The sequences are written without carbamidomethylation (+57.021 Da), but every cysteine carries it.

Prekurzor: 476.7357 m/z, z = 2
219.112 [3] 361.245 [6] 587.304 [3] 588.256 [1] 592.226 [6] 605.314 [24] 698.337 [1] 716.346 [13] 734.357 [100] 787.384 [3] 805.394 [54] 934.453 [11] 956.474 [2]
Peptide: FAEEDK(hib)K
Conf.: probable
Modifications: hydroxyisobutyrylation on K6; From protein: Endoplasmic reticulum chaperone BiP (Hspa5, P20029); Protein positions: 549-555
Assigned peaks: 361.245 (y2 +K(hib)K), 605.314 (y4 +ED), 734.357 (y5 +E), 805.394 (y6 +A), 219.112 (b2 +FA), 592.226 (b5 +EED), 587.304 (y4-H2O), 716.346 (y5-H2O), 787.384 (y6-H2O)

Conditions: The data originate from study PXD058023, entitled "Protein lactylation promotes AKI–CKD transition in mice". Material from Mus musculus was analysed. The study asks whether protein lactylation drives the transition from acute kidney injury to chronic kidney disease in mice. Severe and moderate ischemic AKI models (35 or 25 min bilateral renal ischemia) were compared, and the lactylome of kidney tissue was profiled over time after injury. Recorded for this sample: material: kidney. Digested with trypsin. The spectra were recorded on timsTOF Pro. Fragment peaks have been charge-reduced to 1+ wherever their charge could be determined.